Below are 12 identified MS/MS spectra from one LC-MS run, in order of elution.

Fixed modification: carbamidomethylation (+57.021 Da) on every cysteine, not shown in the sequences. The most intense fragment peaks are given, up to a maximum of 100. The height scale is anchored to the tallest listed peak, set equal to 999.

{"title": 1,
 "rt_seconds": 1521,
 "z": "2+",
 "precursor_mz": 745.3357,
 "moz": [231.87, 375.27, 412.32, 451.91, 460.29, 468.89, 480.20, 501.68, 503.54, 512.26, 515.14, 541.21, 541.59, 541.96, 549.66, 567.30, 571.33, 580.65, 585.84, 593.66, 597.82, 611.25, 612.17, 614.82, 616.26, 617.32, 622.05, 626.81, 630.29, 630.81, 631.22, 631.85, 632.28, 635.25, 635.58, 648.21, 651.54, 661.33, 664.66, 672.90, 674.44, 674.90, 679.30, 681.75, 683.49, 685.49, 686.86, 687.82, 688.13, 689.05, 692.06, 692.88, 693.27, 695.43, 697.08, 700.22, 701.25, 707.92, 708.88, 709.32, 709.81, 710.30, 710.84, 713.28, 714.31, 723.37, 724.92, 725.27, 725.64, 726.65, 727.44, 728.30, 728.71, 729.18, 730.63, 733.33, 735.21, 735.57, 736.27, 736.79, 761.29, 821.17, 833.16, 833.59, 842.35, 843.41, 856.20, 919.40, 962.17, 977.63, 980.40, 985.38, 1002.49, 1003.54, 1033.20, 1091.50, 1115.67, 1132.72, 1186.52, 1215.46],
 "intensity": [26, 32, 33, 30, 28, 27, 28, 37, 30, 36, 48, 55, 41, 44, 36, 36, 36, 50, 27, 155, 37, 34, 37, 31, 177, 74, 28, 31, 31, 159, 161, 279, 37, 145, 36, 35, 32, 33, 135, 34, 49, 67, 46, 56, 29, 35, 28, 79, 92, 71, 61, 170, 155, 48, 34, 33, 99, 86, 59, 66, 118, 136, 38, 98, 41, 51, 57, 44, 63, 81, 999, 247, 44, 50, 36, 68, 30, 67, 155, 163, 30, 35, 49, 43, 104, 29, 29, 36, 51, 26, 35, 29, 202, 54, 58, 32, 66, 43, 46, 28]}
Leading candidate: TSDALCETAQHEK - fairly high
Modified residues: only the fixed ones
Peak assignments: a5 at 460.29, y4 at 541.21, y10++ at 593.66, y5 at 612.17, b6-H2O at 630.29, b6 at 648.21, y6 at 713.28, y6 M+1 at 714.31, prec-H2O++ at 736.27, y7 at 842.35, y7 M+1 at 843.41, y8-NH3 at 985.38, y8 at 1002.49, y8 M+1 at 1003.54

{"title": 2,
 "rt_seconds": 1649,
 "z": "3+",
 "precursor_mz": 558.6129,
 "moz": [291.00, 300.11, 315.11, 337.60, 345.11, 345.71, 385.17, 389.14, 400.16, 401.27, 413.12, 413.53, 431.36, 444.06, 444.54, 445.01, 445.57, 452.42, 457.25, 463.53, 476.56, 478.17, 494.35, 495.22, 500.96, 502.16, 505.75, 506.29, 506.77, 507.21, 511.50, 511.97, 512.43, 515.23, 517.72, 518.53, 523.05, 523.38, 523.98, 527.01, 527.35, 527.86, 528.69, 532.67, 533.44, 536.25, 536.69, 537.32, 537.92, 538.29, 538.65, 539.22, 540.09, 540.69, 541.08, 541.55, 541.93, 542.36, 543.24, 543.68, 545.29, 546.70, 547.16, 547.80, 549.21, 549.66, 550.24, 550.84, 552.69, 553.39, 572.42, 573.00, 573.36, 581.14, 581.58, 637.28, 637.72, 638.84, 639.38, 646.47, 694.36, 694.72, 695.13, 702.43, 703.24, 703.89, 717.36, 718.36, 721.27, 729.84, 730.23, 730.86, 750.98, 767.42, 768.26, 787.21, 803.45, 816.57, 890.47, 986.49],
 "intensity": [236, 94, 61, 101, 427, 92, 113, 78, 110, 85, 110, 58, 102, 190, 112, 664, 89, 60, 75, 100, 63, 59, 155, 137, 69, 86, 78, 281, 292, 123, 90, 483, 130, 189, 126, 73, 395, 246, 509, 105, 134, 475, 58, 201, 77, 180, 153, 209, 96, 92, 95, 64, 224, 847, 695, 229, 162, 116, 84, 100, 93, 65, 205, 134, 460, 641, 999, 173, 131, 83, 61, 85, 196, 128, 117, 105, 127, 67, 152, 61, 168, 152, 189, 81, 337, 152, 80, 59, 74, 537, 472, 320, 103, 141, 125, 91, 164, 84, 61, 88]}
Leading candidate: TNANEVGVSREEVNR - fairly high
Modified residues: none
Peak assignments: y7++ at 445.01, b10-H2O++ at 505.75, y9++ at 523.05, y10++ at 573.00, y11++ at 637.28, y5 at 646.47, y12++ at 694.36, y13++ at 729.84, y14++ at 787.21

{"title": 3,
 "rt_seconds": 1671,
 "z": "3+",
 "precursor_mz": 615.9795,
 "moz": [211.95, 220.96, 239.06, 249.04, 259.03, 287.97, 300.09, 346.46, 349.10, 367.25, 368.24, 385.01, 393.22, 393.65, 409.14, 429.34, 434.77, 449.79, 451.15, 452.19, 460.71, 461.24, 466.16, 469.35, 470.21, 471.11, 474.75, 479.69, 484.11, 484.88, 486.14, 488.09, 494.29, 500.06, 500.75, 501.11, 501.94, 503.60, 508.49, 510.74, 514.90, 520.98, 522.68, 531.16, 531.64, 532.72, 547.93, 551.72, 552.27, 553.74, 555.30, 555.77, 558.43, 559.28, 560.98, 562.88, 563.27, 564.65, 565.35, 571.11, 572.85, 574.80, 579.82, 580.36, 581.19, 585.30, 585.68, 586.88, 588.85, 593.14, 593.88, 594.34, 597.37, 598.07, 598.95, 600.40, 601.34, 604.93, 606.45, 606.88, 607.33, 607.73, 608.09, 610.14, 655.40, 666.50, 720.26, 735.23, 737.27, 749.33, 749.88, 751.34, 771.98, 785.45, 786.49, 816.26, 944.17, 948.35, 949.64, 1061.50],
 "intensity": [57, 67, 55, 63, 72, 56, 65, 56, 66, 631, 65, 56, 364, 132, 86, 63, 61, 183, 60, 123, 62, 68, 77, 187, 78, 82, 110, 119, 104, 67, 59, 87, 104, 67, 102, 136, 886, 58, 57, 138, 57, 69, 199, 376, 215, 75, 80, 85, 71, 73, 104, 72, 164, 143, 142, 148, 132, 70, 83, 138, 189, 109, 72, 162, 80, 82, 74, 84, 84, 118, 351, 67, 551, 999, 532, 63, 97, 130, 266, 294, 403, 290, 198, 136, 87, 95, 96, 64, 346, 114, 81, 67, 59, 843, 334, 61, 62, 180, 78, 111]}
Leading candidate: SRDYTNPNLPAEQKGR - fairly high
Modified residues: none
Peak assignments: y7++ at 393.22, y8++ at 449.79, b8++ at 474.75, y4 at 488.09, b9++ at 531.16, y10++ at 555.30, b10++ at 579.82, prec-H2O+++ at 610.14, b6-NH3 at 720.26, b6 at 737.27, y7 at 785.45, y7 M+1 at 786.49, b8 at 948.35, b9 at 1061.50

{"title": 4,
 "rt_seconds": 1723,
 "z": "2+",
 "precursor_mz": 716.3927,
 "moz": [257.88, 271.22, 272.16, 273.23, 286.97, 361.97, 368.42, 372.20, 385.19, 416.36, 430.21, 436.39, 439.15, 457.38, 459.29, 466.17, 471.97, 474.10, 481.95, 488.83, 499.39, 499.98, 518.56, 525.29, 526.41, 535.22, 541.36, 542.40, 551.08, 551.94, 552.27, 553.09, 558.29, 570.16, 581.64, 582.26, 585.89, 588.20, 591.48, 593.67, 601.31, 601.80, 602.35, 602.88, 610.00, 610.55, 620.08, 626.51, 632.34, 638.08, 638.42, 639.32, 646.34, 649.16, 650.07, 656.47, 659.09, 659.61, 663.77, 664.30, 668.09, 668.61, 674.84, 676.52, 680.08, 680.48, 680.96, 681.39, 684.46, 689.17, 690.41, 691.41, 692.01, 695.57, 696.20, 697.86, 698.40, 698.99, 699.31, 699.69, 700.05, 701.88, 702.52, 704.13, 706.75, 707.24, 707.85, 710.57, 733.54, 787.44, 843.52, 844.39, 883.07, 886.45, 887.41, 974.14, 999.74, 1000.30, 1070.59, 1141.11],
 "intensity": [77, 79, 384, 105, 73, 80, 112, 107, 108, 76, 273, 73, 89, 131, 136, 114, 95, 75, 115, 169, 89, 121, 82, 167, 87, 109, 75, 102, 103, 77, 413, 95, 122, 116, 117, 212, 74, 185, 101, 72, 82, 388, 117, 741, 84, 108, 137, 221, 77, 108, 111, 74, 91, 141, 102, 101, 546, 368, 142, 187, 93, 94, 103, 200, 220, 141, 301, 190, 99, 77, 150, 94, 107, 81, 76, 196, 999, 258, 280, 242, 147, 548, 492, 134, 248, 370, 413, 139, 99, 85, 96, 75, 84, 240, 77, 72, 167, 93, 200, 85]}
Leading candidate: MRQATAQVLASQK - fairly high
Modified residues: none
Peak assignments: b2-NH3 at 271.22, y3 at 361.97, a4 at 459.29, b5 at 588.20, b6 at 659.09, prec-H2O++ at 707.85, b7 at 787.44, b8 at 886.45, b8 M+1 at 887.41, b10 at 1070.59

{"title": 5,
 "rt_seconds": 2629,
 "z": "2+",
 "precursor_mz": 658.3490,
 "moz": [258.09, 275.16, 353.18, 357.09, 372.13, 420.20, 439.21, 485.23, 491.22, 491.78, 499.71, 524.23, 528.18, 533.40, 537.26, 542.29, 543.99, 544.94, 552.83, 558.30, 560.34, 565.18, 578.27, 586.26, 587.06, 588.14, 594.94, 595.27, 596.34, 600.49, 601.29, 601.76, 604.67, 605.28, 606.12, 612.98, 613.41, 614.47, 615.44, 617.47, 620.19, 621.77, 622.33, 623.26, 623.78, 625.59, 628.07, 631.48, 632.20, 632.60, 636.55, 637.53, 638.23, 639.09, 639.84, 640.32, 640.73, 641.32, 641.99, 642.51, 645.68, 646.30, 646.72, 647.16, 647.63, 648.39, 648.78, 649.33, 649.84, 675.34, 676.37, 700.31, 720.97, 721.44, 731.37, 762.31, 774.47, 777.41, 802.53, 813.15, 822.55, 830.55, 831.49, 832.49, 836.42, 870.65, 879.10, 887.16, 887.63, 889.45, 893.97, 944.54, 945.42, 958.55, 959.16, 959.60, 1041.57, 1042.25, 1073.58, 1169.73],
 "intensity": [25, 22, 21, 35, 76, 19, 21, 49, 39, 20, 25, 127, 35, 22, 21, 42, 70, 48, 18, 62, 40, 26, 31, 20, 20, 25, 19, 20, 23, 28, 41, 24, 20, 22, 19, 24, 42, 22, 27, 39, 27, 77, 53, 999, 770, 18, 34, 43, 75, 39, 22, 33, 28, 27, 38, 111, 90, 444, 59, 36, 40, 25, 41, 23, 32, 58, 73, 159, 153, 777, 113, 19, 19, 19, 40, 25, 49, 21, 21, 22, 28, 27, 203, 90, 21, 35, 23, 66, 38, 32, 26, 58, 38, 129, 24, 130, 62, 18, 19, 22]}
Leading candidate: EIEIGVPSSTQR - high
Modified residues: none
Peak assignments: b3 at 372.13, b4 at 485.23, y4 at 491.22, b5-H2O at 524.23, b5 at 542.29, y5 at 578.27, a6 at 613.41, b6-H2O at 623.26, b6 at 641.32, prec-H2O++ at 649.33, y6 at 675.34, y6 M+1 at 676.37, y7 at 774.47, y8 at 831.49, y8 M+1 at 832.49, y9 at 944.54, y9 M+1 at 945.42

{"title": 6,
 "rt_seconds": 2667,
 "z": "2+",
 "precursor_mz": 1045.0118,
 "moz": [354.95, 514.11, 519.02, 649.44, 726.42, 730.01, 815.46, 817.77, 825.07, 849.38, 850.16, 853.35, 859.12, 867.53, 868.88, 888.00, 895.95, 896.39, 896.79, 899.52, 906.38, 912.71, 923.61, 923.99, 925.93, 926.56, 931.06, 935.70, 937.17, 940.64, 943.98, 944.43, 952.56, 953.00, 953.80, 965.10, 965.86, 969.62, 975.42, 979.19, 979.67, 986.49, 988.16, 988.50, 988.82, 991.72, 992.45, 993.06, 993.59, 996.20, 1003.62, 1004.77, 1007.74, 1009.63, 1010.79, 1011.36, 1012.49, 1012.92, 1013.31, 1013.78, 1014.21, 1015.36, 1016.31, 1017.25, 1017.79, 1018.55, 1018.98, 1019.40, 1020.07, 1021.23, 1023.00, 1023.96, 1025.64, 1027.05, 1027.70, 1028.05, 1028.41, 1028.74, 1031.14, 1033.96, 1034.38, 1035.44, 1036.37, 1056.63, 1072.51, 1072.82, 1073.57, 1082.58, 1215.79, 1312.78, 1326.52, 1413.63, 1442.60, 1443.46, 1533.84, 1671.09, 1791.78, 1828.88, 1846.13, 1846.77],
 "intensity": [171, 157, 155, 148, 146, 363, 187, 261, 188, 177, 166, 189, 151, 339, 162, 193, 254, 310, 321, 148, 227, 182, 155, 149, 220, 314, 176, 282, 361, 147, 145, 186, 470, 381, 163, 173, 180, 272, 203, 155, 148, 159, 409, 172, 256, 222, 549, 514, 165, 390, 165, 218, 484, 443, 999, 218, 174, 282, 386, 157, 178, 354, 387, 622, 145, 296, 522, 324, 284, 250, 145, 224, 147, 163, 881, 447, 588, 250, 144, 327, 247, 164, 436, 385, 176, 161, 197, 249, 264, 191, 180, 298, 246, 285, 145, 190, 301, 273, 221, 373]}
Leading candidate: GQIGSNGFQQSSHLFQEPK - fairly high
Modified residues: none
Peak assignments: y15++ at 867.53, y16++ at 896.39, b17++ at 923.61, y17++ at 952.56, prec-H2O++ at 1036.37, y9 at 1072.51, b17-NH3 at 1828.88

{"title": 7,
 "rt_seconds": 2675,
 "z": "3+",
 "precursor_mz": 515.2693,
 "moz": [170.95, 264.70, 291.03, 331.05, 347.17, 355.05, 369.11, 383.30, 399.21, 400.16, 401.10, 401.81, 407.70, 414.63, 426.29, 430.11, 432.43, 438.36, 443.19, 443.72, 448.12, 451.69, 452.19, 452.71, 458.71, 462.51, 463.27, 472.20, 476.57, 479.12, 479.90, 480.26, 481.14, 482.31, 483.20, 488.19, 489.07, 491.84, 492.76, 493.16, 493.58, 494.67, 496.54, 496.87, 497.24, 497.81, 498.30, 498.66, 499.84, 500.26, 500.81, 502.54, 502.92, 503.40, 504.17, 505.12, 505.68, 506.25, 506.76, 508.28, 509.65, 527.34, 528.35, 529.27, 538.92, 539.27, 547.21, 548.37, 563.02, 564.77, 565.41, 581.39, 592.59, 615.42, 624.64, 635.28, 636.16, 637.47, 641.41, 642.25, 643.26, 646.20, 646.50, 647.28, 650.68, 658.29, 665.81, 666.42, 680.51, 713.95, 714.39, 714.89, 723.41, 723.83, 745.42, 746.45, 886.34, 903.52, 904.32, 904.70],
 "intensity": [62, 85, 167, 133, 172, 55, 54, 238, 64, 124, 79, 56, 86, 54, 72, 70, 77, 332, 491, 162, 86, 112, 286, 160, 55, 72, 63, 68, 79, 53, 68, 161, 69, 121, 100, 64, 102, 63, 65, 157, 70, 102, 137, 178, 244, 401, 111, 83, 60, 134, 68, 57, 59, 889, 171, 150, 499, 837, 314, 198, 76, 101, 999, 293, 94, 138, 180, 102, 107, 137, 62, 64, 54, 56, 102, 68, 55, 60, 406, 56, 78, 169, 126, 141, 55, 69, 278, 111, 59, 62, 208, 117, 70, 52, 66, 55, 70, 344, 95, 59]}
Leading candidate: NAQNVMSSALPVNAK - fairly high
Modified residues: none
Peak assignments: y8++ or a4 at 400.16, b9++ at 452.19, b5 at 527.34, y5 at 528.35, y5 M+1 at 529.27, y6 at 641.41, y6 M+1 at 642.25, b6 at 658.29, b7 at 745.42, b9 at 903.52, b9 M+1 at 904.32

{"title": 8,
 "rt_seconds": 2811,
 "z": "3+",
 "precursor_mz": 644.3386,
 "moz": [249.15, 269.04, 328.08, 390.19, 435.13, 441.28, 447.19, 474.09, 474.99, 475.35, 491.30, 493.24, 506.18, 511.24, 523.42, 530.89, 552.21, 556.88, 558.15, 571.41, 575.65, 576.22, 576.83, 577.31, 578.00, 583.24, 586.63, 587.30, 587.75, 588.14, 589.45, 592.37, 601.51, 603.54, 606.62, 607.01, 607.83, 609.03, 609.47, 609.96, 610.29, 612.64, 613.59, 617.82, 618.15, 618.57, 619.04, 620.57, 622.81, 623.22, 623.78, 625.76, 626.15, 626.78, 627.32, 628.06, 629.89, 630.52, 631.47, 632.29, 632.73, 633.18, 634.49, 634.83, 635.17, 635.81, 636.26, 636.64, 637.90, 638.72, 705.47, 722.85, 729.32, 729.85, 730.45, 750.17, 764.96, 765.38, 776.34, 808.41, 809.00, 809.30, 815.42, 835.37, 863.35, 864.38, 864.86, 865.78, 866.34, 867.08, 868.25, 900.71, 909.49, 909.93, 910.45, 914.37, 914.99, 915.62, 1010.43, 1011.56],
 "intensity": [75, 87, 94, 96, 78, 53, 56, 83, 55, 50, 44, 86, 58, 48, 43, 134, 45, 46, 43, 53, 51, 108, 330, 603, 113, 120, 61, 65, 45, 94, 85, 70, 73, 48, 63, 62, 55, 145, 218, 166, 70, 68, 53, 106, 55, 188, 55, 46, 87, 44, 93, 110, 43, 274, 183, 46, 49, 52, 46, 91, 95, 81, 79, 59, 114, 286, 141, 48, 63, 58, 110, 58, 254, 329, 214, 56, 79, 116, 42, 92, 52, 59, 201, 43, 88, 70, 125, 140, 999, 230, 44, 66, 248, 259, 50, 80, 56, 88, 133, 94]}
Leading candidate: LSDSAYEIALSHIKNNR - fairly high
Modified residues: none
Peak assignments: y8+++ at 328.08, b5 at 474.09, y8++ at 491.30, y10++ at 583.24, y5-NH3 at 627.32, y12++ at 729.85, y13++ or b14++ at 765.38, y14++ at 808.41, y15++ at 866.34, y16++ at 909.93

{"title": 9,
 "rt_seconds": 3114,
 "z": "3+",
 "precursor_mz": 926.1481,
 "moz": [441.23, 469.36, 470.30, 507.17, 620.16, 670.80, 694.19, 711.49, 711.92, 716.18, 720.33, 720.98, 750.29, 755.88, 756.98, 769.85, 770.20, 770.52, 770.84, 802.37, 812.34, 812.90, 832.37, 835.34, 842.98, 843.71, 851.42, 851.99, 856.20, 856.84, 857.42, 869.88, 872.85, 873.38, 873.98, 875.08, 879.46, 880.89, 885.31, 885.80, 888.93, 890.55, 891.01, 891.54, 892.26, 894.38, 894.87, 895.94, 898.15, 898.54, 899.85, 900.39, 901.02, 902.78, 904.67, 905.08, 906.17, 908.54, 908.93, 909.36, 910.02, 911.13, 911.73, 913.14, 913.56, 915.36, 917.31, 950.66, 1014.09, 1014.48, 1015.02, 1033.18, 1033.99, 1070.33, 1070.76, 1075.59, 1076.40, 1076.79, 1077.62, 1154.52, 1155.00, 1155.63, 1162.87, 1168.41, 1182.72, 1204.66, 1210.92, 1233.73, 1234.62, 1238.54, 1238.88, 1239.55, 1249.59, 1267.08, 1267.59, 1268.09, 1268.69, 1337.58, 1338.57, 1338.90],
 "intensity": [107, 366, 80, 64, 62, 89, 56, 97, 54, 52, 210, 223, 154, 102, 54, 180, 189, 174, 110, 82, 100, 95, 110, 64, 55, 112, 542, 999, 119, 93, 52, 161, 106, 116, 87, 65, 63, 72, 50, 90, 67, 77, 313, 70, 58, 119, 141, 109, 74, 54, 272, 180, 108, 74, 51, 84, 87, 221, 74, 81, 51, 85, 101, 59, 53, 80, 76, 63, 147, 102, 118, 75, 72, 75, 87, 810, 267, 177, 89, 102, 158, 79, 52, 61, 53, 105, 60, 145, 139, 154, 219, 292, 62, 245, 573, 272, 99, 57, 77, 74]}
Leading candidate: KGAIVPQKETSAGGDVYPVEPFFDPK - fairly high
Modified residues: none
Peak assignments: b5 at 469.36, b5 M+1 at 470.30, b15++ at 720.33, y6 at 750.29, b16++ or y21+++ at 770.20, b17++ at 851.42, y7 at 879.46, b18-H2O++ at 891.01, b18++ at 900.39, y17++ at 913.56, b20++ at 1014.09, y9 at 1075.59, y9 M+1 at 1076.40, y21++ at 1155.00, b12 at 1210.92, y10 at 1238.54, b24++ at 1267.08, y11 at 1337.58

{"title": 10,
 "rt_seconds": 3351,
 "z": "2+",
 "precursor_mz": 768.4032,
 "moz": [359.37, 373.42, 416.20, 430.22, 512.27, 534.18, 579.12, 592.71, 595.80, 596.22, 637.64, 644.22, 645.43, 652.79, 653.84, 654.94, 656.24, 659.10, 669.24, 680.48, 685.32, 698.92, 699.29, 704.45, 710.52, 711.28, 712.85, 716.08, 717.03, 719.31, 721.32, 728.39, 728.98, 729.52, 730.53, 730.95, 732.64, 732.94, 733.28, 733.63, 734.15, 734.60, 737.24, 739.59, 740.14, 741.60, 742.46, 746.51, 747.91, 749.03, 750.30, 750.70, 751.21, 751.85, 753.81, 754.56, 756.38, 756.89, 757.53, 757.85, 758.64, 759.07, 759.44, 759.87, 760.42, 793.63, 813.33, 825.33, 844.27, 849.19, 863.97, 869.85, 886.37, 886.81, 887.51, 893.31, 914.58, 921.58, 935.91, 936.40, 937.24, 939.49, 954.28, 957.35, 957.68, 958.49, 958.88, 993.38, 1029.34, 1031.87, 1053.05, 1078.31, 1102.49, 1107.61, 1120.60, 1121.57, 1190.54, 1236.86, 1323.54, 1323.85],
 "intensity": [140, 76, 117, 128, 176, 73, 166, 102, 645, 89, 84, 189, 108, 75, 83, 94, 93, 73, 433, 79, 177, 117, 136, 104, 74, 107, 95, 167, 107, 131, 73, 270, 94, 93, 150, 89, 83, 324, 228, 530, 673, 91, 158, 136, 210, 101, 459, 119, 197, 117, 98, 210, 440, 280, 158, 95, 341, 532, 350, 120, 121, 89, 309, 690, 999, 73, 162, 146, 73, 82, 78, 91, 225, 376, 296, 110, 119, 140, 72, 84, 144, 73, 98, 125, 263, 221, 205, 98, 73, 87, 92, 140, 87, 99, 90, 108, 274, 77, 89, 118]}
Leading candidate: VNSDYAELDVAIVK - high
Modified residues: none
Peak assignments: y3 at 359.37, b4 at 416.20, y4 at 430.22, b5 at 579.12, y7 at 757.53, prec-H2O++ at 759.87, y8 at 886.81, y9-H2O at 939.49, y9 at 957.68, y10 at 1120.60

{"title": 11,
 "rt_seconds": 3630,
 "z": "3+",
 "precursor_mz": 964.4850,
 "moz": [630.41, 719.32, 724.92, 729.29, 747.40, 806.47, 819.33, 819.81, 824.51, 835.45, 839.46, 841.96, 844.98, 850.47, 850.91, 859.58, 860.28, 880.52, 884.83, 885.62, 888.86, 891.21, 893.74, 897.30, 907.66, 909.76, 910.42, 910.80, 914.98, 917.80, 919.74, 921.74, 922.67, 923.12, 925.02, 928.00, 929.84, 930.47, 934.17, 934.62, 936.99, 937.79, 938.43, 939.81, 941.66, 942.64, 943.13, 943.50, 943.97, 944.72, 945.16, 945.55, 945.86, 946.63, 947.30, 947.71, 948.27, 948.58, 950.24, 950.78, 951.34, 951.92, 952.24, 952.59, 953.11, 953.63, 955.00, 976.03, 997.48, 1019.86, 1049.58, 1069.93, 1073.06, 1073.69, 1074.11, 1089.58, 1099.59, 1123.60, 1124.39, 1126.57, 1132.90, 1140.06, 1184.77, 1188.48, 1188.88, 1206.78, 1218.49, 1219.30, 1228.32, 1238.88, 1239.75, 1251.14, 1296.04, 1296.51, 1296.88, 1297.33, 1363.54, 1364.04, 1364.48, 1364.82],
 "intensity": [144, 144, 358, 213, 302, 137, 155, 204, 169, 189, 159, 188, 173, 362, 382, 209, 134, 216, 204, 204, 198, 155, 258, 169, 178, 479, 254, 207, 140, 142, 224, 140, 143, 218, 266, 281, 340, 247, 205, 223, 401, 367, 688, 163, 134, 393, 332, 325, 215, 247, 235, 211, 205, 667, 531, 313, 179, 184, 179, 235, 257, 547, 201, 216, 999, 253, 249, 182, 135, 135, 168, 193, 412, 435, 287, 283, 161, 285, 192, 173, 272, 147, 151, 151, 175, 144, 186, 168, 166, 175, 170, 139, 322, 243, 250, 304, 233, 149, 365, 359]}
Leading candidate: YHDTETPVPAGFQPEQLTHLASSLPR - fairly high
Modified residues: none
Peak assignments: y6 at 630.41, y13++ at 724.92, b6 at 747.40, b15++ at 835.45, y8 at 880.52, y20++ at 1073.06, y22++ at 1188.48, y23++ at 1238.88, y24++ at 1296.04, y25++ at 1364.82

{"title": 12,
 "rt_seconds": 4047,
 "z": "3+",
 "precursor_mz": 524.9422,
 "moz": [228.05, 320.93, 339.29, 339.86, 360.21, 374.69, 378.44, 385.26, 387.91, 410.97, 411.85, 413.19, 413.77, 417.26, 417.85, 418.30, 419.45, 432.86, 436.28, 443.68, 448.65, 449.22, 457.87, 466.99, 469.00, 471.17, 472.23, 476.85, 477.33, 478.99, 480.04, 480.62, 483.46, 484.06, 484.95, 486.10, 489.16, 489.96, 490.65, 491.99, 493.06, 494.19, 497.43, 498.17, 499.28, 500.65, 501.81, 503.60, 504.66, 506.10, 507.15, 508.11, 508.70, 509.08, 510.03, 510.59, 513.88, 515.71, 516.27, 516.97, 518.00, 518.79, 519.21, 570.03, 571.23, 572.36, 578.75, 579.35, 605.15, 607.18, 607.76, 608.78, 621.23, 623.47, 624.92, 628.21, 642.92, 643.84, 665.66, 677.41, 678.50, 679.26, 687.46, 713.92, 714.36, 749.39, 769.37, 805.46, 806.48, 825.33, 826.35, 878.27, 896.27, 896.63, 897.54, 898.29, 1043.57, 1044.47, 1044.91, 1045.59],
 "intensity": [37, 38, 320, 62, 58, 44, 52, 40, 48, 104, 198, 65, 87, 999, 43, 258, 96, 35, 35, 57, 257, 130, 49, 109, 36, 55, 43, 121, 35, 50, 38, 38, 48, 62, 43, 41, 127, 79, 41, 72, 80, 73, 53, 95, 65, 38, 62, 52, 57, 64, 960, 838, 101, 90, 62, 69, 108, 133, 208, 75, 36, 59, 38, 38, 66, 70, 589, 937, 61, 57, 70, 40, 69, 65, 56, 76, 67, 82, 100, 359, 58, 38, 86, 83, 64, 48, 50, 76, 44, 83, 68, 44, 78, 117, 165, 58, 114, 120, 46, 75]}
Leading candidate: LSYEQFGAFLGNVK - high
Modified residues: none
Peak assignments: y6++ at 339.29, y3 at 360.21, y4 at 417.26, b8++ at 448.65, y9++ at 476.85, b10++ at 578.75, b5 at 621.23, y6 at 677.41, y6 M+1 at 678.50, b13++ at 713.92, y8 at 805.46, y8 M+1 at 806.48, b7 at 825.33, b8 at 896.63, b9 at 1043.57

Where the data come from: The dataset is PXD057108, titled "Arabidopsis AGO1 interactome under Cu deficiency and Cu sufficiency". The sample was prepared from Arabidopsis thaliana. Seedlings grown 12 days on Cu-sufficient or Cu-deficient plates; TST-AGO1 complexes purified on Strep-Tactin XT; short SDS-PAGE, in-gel trypsin digestion, C18 desalting; nanoLC C18 60 min gradient, Orbitrap Fusion positive DDA Top50 with CID ion-trap MS/MS. Experimental condition: strain: Col-0; material: seedlings; time: 12 days growth; extract: Strep-Tactin affinity purification of TST-AGO1 complexes. Cleavage enzyme: trypsin. Instrument = Orbitrap Fusion; fragmentation = CID. Expect fragment mass errors of up to 0.5 m/z.